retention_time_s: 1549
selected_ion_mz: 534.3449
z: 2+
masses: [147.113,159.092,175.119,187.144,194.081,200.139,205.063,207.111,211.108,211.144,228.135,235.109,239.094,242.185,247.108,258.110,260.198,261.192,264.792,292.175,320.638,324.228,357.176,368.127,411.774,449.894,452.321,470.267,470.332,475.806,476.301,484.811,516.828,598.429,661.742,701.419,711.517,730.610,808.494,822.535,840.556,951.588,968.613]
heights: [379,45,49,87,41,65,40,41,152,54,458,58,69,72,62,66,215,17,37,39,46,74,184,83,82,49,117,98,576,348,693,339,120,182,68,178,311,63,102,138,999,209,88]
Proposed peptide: VQEIKPIIK 99%
Mods: none
Formula: C50H90N12O13
Calculated monoisotopic mass: 1066.6750 Da
Matched intensity: 82%
Bond coverage: 7 of 8
Precursor neutral mass: 1066.675 Da
Residues the ladder does not order: P6-I7
Fragment matches: y7 at 840.56; y8-NH3²⁺ at 476.30; y4 at 470.33; b2 at 228.14; y1 at 147.11; y8-H2O²⁺ at 475.81; y8²⁺ at 484.81; y6 at 711.52; y2 at 260.20; y8-NH3 at 951.59; b3 at 357.18; y5 at 598.43; b2-NH3 at 211.11; y4-H2O at 452.32; b7 at 808.49; b4 at 470.27; y8 at 968.61; y7-H2O²⁺ at 411.77; internal-PII at 324.23; y2-H2O at 242.19; internal-QE at 258.11; a2 at 200.14; internal-PI at 211.14

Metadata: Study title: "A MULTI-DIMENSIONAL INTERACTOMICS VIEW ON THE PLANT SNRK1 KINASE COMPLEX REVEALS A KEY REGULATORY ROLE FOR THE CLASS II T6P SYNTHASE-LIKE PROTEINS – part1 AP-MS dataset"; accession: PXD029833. Biological source: Arabidopsis thaliana. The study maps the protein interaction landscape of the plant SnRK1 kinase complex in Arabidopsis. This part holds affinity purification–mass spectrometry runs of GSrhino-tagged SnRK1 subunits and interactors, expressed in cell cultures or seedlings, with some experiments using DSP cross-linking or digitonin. Cleaved with trypsin.